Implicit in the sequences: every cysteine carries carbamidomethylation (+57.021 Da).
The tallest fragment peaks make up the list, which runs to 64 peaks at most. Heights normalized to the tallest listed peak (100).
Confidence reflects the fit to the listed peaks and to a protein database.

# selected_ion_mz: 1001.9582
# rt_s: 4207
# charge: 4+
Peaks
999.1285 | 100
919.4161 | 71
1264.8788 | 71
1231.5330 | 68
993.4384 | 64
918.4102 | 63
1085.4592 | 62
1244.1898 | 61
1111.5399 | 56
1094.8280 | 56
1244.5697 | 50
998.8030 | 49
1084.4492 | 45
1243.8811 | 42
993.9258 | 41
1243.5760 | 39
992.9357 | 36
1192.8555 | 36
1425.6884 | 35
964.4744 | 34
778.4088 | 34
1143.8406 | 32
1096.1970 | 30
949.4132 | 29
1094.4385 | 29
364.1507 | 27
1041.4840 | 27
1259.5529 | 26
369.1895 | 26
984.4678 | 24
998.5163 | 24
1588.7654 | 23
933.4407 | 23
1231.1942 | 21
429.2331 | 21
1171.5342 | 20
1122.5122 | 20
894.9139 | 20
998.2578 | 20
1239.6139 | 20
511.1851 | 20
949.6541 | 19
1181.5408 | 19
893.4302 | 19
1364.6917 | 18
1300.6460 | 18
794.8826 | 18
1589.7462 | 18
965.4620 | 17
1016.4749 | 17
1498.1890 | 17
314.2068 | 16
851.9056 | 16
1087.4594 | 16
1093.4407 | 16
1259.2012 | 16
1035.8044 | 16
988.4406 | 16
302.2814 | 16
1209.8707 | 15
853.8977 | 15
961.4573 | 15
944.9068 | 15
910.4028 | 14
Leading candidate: VITDFM[Oxidation]CQGGDFTRGNGTGGESIYGEKFADENFQLK
Assignment confidence: 0.90
Monoisotopic mass: 4003.7993 Da; Share of listed intensity explained: 41%; Bond coverage: 15 of 35; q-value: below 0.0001; From protein: Peptidyl-prolyl cis-trans isomerase (Esi_0014_0052, D8LET8); Position in protein: 63-98; Species: Ectocarpus siliculosus; Observed mass: 4003.804 Da
Fragment assignments:
b3: 314.2068
TDF internal: 364.1507
b4: 429.2331
TDFM[Oxidation] internal: 511.1851
y6: 778.4088
y13 2+: 794.8826
y7: 893.4302
y8: 964.4744
y28 3+: 998.8030
y28 3+ isotope: 999.1285
y18 2+: 1016.4749
y29 3+: 1041.4840
y30 3+: 1094.8280
y9: 1111.5399
y31 3+: 1143.8406
y32 3+: 1192.8555
y33 3+: 1231.1942
y33 3+ isotope: 1231.5330
y10: 1239.6139
y34 3+: 1264.8788
y24-H2O 2+: 1300.6460
y12: 1425.6884
y13: 1588.7654

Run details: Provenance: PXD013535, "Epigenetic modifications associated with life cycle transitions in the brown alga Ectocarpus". Derived from Ectocarpus siliculosus. Conditions of this sample: strain: Ec32; material: histones from isolated nuclei; extract: acid-extracted histones, SDS-PAGE gel band, protease digest. Proteins were subjected to digestion with trypsin. Instrument: Q Exactive HF-X (fragmentation by HCD).